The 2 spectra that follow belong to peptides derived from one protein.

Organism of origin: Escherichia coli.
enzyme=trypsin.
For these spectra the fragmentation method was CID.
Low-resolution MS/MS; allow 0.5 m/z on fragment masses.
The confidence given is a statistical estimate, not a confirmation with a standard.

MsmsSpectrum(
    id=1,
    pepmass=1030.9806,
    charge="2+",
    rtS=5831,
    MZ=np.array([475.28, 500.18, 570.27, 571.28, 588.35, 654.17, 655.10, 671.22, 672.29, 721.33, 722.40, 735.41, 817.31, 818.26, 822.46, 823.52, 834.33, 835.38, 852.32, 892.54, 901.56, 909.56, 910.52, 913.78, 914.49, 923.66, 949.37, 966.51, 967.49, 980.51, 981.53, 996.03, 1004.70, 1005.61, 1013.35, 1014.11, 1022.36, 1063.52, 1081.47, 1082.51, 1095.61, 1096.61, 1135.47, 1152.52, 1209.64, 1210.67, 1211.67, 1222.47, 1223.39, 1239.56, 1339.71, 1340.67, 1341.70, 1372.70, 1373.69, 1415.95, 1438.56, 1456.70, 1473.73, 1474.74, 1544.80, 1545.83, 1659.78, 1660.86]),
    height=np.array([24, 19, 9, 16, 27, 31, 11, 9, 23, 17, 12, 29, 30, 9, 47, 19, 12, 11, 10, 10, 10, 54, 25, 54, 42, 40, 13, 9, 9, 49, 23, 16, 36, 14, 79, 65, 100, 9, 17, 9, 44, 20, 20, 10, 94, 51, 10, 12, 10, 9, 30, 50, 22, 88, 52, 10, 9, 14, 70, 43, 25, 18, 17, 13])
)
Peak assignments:
mz,ion
475.28,y4
735.41,y6 +FL
822.46,y7 +S
909.56,y8 +S
980.51,y9 +A
1095.61,y10 +D
1209.64,y11 +N
1372.70,y12 +Y
1473.73,y13 +T
1544.80,y14 +A
1659.78,y15 +D
923.66,y16++ +W
852.32,b7
966.51,b8 +N
1081.47,b9 +D
1152.52,b10 +A
1239.56,b11 +S
892.54,y8-NH3
1456.70,y13-NH3
500.18,b4-NH3
570.27,b5-H2O
571.28,b5-NH3
671.22,b6-H2O
672.29,b6-NH3
834.33,b7-H2O
949.37,b8-NH3
1063.52,b9-H2O
1135.47,b10-NH3
1222.47,b11-NH3
588.35,y5 or b5
1022.36,p-H2O++
823.52,y7 M+1
910.52,y8 M+1
981.53,y9 M+1
1082.51,b9 M+1
1096.61,y10 M+1
1210.67,y11 M+1
1223.39,b11-NH3 M+1
1373.69,y12 M+1
1474.74,y13 M+1
1545.83,y14 M+1
1660.86,y15 M+1
Top candidate: QSWDATYNDASSFLNTLK
Assignment confidence: very high
Runners-up: none

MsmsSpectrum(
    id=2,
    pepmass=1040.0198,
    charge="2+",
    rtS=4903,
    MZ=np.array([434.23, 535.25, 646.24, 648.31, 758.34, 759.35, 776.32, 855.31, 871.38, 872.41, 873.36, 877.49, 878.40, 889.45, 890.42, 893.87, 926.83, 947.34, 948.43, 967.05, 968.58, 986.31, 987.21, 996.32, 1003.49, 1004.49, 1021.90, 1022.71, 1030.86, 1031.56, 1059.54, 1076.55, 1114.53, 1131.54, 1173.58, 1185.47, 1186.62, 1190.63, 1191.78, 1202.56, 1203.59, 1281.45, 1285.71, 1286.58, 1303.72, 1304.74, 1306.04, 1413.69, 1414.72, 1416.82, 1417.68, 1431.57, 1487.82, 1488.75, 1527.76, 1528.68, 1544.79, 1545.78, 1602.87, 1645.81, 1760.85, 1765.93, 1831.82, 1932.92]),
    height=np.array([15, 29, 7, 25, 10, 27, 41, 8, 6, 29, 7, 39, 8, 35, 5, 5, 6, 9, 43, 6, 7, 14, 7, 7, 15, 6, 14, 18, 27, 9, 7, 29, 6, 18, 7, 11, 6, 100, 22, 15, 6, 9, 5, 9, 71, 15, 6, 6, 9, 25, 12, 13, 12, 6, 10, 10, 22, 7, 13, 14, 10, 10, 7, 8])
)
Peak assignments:
mz,ion
434.23,y4
535.25,y5 +T
648.31,y6 +I
877.49,y8 +TQ
948.43,y9 +A
1076.55,y10 +Q
1190.63,y11 +N
1303.72,y12 +L
1416.82,y13 +L
1487.82,y14 +A
1602.87,y15 +D
1765.93,y16 +Y
947.34,y17++ +Q
889.45,b8
1003.49,b9 +N
1131.54,b10 +Q
1202.56,b11 +A
1431.57,b13 +TQ
1544.79,b14 +I
1645.81,b15 +T
1760.85,b16 +D
1831.82,b17 +A
1932.92,b18 +T
1059.54,y10-NH3
1173.58,y11-NH3
646.24,b6-NH3
758.34,b7-H2O
871.38,b8-H2O
872.41,b8-NH3
1114.53,b10-NH3
1185.47,b11-NH3
1286.58,b12-NH3
1413.69,b13-H2O
1414.72,b13-NH3
1527.76,b14-NH3
759.35,b7-NH3 or y7-NH3
776.32,b7 or y7
1030.86,p-H2O++
873.36,b8-NH3 M+1
878.40,y8 M+1
890.42,b8 M+1
1004.49,b9 M+1
1186.62,b11-NH3 M+1
1191.78,y11 M+1
1203.59,b11 M+1
1304.74,y12 M+1
1417.68,y13 M+1
1488.75,y14 M+1
1528.68,b14-NH3 M+1
1545.78,b14 M+1
Top candidate: NAQYDALLNQATQITDATK
Assignment confidence: very high
Runners-up: none

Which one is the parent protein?
Probable deoxycholate-binding periplasmic protein YgiS (ygiS, Q46863).

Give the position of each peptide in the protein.
QSWDATYNDASSFLNTLK (432-449), NAQYDALLNQATQITDATK (461-479).

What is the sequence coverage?
Sequence coverage: 37/535 residues, 7%.